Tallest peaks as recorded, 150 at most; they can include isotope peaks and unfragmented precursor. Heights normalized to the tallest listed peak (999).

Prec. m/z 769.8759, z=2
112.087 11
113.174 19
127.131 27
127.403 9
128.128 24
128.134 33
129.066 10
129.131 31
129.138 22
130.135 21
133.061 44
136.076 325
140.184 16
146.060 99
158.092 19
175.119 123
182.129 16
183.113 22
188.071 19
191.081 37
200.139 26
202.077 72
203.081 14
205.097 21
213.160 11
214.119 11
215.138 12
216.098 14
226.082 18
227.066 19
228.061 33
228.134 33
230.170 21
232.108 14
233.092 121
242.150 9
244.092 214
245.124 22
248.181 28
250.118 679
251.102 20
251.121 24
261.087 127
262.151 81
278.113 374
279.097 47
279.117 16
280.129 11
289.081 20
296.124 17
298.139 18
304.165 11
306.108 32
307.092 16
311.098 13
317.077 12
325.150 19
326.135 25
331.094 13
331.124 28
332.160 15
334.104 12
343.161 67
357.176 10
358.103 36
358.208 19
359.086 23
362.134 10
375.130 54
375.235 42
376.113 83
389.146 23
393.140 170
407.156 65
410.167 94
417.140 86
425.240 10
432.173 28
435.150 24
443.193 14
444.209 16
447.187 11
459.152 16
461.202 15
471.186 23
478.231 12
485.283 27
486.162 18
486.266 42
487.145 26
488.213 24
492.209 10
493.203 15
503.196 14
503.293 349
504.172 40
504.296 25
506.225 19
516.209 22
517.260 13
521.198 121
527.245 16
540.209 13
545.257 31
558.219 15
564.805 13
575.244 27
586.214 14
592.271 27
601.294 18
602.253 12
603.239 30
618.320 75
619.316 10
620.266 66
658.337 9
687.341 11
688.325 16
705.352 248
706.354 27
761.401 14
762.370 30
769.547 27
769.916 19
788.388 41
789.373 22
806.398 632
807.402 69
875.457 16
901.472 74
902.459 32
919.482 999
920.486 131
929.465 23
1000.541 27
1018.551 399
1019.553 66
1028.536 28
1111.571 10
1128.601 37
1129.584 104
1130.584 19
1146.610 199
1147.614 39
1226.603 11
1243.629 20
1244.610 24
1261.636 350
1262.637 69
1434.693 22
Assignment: NYDQVLTSDQLSR - very strong
Mass error: -0.0 ppm | Explained intensity: 81% | Bonds covered: 11 of 12 | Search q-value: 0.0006 | Protein match: M1 family peptidase (EG352_11950, A0AAD1DVH2) | Stretches of unproven order: N1-Y2
Ions assigned: imm(R-NH3) (112.087), tag reporter (127.131), tag reporter (128.128), tag reporter (128.134), tag reporter (129.131), tag reporter (129.138), tag reporter (130.135), imm(Y) (136.076), y1-NH3 (158.092), y1 (175.119), int QV-CO (200.139), int VL (213.160), int LT (215.138), int DQ-CO (216.098), int QV (228.134), int QL (242.150), int DQ (244.092), y2-NH3 (245.124), a2 (250.118), int YD-CO (251.102), a2 isotope (251.121), b2-NH3 (261.087), y2 (262.151), b2 (278.113), int YD (279.097), b2 isotope (279.117), int SDQ (331.124), int DQV (343.161), int DQL (357.176), y3-NH3 (358.208), b3-H2O (375.130), y3 (375.235), b3-NH3 (376.113), b3 (393.140), int YDQ (407.156), int TSDQ (432.173), int SDQL (444.209), y4-H2O (485.283), y4-NH3 (486.266), a4 (493.203), y4 (503.293), b4-NH3 (504.172), y4 isotope (504.296), int YDQV (506.225), b4 (521.198), y10-H2O 2+ (564.805), a5 (592.271), y5-NH3 (601.294), b5-H2O (602.253), b5-NH3 (603.239), y5 (618.320), b5 (620.266), y6-H2O (687.341), y6-NH3 (688.325), y6 (705.352), y6 isotope (706.354), y7-H2O (788.388), y7-NH3 (789.373), y7 (806.398), y7 isotope (807.402), y8-H2O (901.472), y8-NH3 (902.459), y8 (919.482), y8 isotope (920.486), y9-H2O (1000.541), y9 (1018.551), y9 isotope (1019.553), y10-H2O (1128.601), y10-NH3 (1129.584), y10-NH3 isotope (1130.584), y10 (1146.610), y10 isotope (1147.614), y11-H2O (1243.629), y11-NH3 (1244.610), y11 (1261.636), y11 isotope (1262.637)

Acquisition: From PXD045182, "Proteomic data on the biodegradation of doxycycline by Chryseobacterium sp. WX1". The sample material stems from Chryseobacterium sp. P567. Sample conditions: strain: WX1; material: cells; time: 24 h; medium: doxycycline degradation medium. Enzymatic digestion was performed using trypsin. Mass spectrometer Orbitrap Exploris 480, fragmentation HCD.